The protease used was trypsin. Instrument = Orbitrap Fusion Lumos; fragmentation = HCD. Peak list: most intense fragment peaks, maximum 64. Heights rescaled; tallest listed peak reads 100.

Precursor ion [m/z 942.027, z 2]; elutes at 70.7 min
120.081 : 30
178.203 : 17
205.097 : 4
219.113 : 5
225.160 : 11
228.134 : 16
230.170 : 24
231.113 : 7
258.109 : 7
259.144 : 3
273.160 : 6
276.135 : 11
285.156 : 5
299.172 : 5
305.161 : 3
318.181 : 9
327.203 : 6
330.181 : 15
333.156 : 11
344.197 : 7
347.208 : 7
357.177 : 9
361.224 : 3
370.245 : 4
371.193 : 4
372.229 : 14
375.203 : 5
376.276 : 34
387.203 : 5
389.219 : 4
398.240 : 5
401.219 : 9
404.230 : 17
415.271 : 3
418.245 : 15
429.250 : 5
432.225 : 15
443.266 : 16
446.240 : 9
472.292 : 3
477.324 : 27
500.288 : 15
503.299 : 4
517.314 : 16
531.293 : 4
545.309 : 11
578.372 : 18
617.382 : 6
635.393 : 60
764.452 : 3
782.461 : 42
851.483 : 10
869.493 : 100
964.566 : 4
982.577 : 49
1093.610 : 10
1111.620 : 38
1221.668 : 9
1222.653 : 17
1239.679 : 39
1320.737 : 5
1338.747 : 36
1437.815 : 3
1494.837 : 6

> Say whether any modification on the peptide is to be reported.
Yes. Modification list: a TMT 6/10/11-plex tag on K16.

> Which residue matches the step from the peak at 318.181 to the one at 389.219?
Gap 71.038: alanine (A), residue mass 71.037.

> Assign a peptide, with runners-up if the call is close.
{"LGFAGVVQEISFGTTK[TMT6plex]": "secure, 99%"}

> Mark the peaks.
376.276 [y1], 477.324 [y2], 578.372 [y3], 635.393 [y4], 782.461 [y5], 869.493 [y6], 982.577 [y7], 1111.620 [y8], 1239.679 [y9], 1338.747 [y10], 1437.815 [y11], 1494.837 [y12], 318.181 [b3], 389.219 [b4], 446.240 [b5], 545.309 [b6], 617.382 [y4-H2O], 764.452 [y5-H2O], 851.483 [y6-H2O], 964.566 [y7-H2O], 1093.610 [y8-H2O], 1221.668 [y9-H2O], 1222.653 [y9-NH3], 1320.737 [y10-H2O], 361.224 [a4], 418.245 [a5], 517.314 [a6], 205.097 [int(GF)], 219.113 [int(FA)], 228.134 [int(VQ)], 258.109 [int(QE)], 276.135 [int(GFA)], 327.203 [int(VVQ)], 333.156 [int(GFAG)], 357.177 [int(VQE)], 371.193 [int(QEI)], 375.203 [int(FAGV)], 120.081 [imm. F], 230.170 [cleaved tag]

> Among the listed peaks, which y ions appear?
y1, y2, y3, y4, y5, y6, y7, y8, y9, y10, y11 and y12.

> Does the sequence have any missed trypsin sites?
No missed sites.

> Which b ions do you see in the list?
b3, b4, b5 and b6.